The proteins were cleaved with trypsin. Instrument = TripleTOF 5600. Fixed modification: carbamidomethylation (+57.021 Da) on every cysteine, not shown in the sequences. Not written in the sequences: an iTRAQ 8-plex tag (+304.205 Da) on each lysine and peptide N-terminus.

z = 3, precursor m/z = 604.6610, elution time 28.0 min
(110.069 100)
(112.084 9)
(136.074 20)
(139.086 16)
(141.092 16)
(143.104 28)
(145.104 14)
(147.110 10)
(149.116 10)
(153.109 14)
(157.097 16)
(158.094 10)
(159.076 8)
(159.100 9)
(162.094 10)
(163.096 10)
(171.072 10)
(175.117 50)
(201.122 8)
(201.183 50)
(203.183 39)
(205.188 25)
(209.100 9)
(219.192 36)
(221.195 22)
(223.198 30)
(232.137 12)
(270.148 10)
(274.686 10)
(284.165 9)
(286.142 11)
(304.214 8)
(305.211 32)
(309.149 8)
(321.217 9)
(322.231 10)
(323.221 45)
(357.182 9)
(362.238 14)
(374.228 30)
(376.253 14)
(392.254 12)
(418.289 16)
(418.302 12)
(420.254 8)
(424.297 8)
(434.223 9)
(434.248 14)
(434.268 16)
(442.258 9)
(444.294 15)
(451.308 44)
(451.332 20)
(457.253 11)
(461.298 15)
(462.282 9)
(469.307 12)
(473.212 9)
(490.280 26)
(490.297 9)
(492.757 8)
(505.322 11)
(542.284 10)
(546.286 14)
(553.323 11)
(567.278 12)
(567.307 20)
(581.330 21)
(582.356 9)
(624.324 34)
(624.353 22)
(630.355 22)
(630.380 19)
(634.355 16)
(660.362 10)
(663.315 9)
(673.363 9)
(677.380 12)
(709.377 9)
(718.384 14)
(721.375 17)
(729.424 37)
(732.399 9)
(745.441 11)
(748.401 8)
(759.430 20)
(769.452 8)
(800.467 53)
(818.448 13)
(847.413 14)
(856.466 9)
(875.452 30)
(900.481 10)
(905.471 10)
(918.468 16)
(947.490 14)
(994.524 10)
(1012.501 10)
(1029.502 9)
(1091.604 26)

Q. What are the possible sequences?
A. FDGPPGHAVGEVVAR (99%)

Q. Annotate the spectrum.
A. 110.069 Imm-H; 158.094 y1-NH3; 175.117 y1; 305.211 whole tag; 444.294 y4; 542.284 b8++; 567.307 b2; 624.324 b3; 630.355 y6; 721.375 b4; 729.424 y7; 800.467 y8; 818.448 b5; 875.452 b6; 994.524 y10; 1012.501 b7; 1091.604 y11

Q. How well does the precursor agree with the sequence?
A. m/z (calc) = 604.6617; error = -1.2 ppm.

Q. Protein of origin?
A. Signal-induced proliferation-associated 1 (SIPA1, A0ABI8AME4), residues 631 to 645.

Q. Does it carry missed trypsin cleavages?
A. None were missed.

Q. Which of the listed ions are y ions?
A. y1, y4, y6, y7, y8, y10 and y11.